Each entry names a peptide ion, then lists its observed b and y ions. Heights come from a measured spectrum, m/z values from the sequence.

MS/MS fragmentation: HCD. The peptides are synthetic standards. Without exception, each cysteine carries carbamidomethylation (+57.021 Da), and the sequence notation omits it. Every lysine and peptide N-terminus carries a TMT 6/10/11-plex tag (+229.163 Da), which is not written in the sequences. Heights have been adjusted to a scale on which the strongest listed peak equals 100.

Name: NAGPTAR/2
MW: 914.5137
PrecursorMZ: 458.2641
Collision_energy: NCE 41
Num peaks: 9
175.119 78 y1
246.156 6 y2
344.213 32 b1
415.250 30 b2
444.257 5 y4
472.272 100 b3
501.278 11 y5
572.315 19 y6
670.372 25 b5

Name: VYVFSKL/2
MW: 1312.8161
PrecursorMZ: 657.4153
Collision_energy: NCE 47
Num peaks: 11
329.239 100 b1
489.360 15 y2
492.302 85 b2
493.300 13 y6++
576.392 22 y3
591.370 37 b3
723.460 19 y4
738.439 11 b4
822.529 6 y5
825.471 4 b5
985.592 5 y6

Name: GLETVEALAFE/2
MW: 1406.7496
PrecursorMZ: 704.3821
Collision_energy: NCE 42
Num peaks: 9
148.060 15 y1
295.129 17 y2
400.276 7 b2
529.318 20 b3
630.366 63 b4
729.434 54 b5
858.477 100 b6
929.514 83 b7
1042.598 11 b8

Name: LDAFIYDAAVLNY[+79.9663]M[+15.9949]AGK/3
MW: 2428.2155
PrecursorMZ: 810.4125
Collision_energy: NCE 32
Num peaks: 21
376.276 48 y1
433.297 73 y2
447.703 9 y5++
458.281 11 b2
504.334 55 y3
504.725 31 y6++
529.318 7 b3
561.267 45 y7++
610.801 8 y8++
651.370 29 y4
676.387 63 b4
789.471 100 b5
894.399 27 y5
952.534 14 b6
1008.442 48 y6
1067.561 36 b7
1121.526 32 y7
1138.598 29 b8
1209.635 63 b9
1308.704 34 b10
1535.831 6 b12